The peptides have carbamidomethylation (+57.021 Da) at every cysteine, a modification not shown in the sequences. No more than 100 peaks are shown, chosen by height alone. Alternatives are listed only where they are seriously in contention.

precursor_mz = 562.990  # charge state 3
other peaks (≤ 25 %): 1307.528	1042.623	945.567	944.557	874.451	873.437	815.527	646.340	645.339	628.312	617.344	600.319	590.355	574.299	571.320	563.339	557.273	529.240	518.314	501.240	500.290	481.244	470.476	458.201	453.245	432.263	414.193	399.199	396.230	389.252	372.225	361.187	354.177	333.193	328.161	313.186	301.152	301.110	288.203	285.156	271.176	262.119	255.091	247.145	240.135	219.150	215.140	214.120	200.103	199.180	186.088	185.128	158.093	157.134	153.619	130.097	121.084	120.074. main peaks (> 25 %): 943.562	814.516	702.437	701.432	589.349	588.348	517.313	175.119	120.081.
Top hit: VFGGVNAVEIIAQTLR
Certainty: 99%
Other candidates: none close
Modified residues: none; Formula: C76H127N21O22; Calculated monoisotopic mass: 1685.9465 Da; Matched intensity: 84%; Observed mass: 1685.948 Da
Identified fragments:
ion	m/z
imm F	120.081
imm F 13C	121.084
internal-IA-CO	157.134
y1-NH3	158.093
y1	175.119
internal-IA	185.128
internal-NA	186.088
internal-AQ	200.103
internal-VN	214.120
internal-TL	215.140
a2	219.150
b2	247.145
internal-FGG	262.119
y2-NH3	271.176
internal-VNA	285.156
y2	288.203
internal-AQT	301.152
internal-IAQ	313.186
internal-GGVN	328.161
a4	333.193
b4	361.187
y3-NH3	372.225
y3	389.252
y4-NH3	500.290
y4	517.313
y4 13C	518.314
b6-NH3	557.273
y5-NH3	571.320
b6	574.299
y5	588.348
y5 13C	589.349
y5 13C2	590.355
a7	617.344
b7-NH3	628.312
b7	645.339
b7 13C	646.340
y6	701.432
y6 13C	702.437
y7	814.516
y7 13C	815.527
y8	943.562
y8 13C	944.557
y8 13C2	945.567
y9	1042.623

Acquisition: Conditions of this sample: organism: Clostridium kluyveri-dominated enrichment culture; material: cell pellet; medium: mineral medium. Peptides were generated by digestion with trypsin. Instrument: Q Exactive (fragmentation by HCD).